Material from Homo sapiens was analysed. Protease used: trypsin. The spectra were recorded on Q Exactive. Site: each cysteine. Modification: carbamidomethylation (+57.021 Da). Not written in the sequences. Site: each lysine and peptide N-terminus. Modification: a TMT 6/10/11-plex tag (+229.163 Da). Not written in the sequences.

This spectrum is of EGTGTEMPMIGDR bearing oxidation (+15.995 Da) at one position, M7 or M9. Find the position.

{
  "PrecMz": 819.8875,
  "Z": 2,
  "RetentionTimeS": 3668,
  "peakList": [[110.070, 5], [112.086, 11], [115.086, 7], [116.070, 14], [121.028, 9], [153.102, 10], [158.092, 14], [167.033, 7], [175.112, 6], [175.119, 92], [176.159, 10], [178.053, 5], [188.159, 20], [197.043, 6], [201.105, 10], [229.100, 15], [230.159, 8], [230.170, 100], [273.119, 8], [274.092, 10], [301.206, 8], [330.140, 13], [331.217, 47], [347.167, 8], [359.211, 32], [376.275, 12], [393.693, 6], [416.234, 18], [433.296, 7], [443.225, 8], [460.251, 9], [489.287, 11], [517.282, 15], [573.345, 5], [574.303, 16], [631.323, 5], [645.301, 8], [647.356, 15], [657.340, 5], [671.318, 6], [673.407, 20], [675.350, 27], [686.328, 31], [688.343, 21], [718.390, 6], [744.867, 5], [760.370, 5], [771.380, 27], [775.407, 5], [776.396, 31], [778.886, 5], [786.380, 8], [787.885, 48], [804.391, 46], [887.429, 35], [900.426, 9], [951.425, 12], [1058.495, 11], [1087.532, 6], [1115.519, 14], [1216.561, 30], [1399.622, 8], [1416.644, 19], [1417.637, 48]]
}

A fit to y6+ at 688.343 and b7+ at 951.425 is obtained with M7 and not with M9. Result: site M7, EGTGTEM[Oxidation]PMIGDR.

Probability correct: 99%
Marked peaks:
ion	m/z
imm R-NH3	112.086
y1-NH3+	158.092
y1+	175.119
tag ion	230.170
y2-NH3+	273.119
y3-NH3+	330.140
a1+	331.217
y3+	347.167
b1+	359.211
b2+	416.234
y4-NH3+	443.225
y4+	460.251
a3+	489.287
b3+	517.282
b4+	574.303
a5+	647.356
b5-H2O+	657.340
y6-NH3+	671.318
b5+	675.350
y6+	688.343
y7-CH4SO+	771.380
a6+	776.396
b6-H2O+	786.380
precursor-CH4SO++	787.885
b6+	804.391
b7-CH4SO+	887.429
y8-CH4SO+	900.426
b7+	951.425
y10-CH4SO+	1058.495
b9-CH4SO+	1115.519
y12-CH4SO+	1216.561